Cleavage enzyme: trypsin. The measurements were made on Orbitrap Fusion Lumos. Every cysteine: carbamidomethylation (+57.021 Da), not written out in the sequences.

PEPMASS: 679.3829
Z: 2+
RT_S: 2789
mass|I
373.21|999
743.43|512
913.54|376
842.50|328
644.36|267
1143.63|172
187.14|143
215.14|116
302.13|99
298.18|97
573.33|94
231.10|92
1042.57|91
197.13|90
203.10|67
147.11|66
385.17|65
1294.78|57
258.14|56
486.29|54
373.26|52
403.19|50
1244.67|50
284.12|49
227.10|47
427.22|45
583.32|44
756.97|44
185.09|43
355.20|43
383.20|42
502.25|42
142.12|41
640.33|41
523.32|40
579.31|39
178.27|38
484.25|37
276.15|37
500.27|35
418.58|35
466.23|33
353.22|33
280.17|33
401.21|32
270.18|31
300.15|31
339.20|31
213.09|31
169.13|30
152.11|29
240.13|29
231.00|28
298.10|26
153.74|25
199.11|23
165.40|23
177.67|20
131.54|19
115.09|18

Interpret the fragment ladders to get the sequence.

The 2+ precursor at m/z 679.3829 corresponds to a neutral mass of 1356.751 Da.

y ladder from the C-terminus, baseline water + proton = 19.018:
y1 147.11: +128.09 = K
y2 276.15: +129.04 = E
y3 373.21: +97.06 = P
y4 486.29: +113.08 = L/I
y5 573.33: +87.04 = S
y6 644.36: +71.03 = A
y7 743.43: +99.07 = V
y8 842.50: +99.07 = V
y9 913.54: +71.04 = A
y10 1042.57: +129.03 = E
y11 1143.63: +101.06 = T
y12 1244.67: +101.04 = T
Last y ion to MH+: 113.09 = L/I

The matched peptide is LTTEAVVASIPEK, calculated mass 1356.750 Da. The steps do not tell L from I, so the letters chosen there are not shown by the ladders.

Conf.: 99%
Labelled peaks:
373.21: y3
743.43: y7
913.54: y9
842.50: y8
644.36: y6
1143.63: y11
187.14: a2
215.14: b2
302.13: TEA internal
298.18: b3-H2O
573.33: y5
231.10: TE internal
1042.57: y10
197.13: b2-H2O
203.10: TT internal
147.11: y1
258.14: y2-H2O
486.29: y4
403.19: TTEA internal
1244.67: y12
284.12: TEA-H2O internal
227.10: PE internal
427.22: b4-H2O
185.09: TT-H2O internal
355.20: y3-H2O
276.15: y2
270.18: AVV internal
300.15: EAV internal
213.09: TE-H2O internal
199.11: PE-CO internal